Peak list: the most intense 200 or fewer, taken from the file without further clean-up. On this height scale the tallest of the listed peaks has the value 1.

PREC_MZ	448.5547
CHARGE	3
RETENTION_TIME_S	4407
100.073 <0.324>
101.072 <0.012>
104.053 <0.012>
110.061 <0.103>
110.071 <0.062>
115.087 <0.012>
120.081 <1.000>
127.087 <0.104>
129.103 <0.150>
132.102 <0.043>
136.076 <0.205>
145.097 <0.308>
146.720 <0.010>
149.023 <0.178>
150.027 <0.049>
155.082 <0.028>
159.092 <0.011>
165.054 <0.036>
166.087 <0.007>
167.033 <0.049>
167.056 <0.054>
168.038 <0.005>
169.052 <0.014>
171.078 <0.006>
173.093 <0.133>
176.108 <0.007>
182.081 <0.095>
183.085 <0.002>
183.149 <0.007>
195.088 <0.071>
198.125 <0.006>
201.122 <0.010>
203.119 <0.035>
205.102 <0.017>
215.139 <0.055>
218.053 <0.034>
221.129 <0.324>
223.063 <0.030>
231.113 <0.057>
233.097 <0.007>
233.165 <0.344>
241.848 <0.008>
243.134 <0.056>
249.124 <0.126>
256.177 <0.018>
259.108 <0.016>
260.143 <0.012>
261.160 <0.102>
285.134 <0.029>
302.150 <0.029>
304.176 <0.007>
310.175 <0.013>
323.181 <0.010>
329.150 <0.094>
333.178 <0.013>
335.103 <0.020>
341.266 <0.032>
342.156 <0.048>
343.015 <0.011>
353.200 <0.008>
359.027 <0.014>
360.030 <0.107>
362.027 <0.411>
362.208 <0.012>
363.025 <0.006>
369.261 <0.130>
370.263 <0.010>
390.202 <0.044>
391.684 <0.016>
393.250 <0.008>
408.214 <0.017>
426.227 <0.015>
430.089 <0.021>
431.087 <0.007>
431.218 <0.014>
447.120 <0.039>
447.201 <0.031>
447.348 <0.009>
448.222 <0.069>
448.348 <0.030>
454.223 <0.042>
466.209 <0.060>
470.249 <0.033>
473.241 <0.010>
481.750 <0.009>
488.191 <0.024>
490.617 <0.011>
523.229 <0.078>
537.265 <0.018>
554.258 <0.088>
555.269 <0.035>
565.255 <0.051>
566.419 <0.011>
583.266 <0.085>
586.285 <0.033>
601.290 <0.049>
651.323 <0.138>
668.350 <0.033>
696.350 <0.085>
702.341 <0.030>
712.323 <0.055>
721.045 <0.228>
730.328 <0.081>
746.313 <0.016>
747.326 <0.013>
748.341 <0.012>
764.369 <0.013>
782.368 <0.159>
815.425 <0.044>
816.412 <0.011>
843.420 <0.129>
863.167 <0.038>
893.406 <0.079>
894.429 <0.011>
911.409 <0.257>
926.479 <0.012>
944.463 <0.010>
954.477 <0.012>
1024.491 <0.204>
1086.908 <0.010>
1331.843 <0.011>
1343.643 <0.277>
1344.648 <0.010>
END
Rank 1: ATFLEMKGHFY (confident, 99%)
PTMs: none | Formula: C64H90N14O16S | Mass error: +3.2 ppm | Backbone bonds with an ion: 9 of 10 | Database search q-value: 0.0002
Explained peaks: 104.053 = immonium M; 110.071 = immonium H; 120.081 = immonium F; 136.076 = immonium Y; 145.097 = a2; 155.082 = b2-H2O; 173.093 = b2; 182.081 = y1; 183.085 = y1 13C; 302.150 = b3-H2O; 323.181 = internal KGH; 329.150 = y2; 342.156 = internal GHF; 362.208 = internal TFL; 390.202 = internal FLE; 391.684 = y6^2; 431.218 = b8-NH3^2; 454.223 = internal MKGH; 466.209 = y3; 470.249 = internal KGHF; 523.229 = y4; 586.285 = y9^2; 651.323 = y5; 782.368 = y6; 893.406 = y7-H2O; 911.409 = y7; 1024.491 = y8; 1343.643 = parent; 1344.648 = parent 13C

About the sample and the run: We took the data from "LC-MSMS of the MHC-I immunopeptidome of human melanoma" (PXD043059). Species sampled: Homo sapiens. Recorded for this sample: extract: MHC class I immunoprecipitated peptides. The experiment did not involve protease digestion of the sample. Data were collected on orbitrap.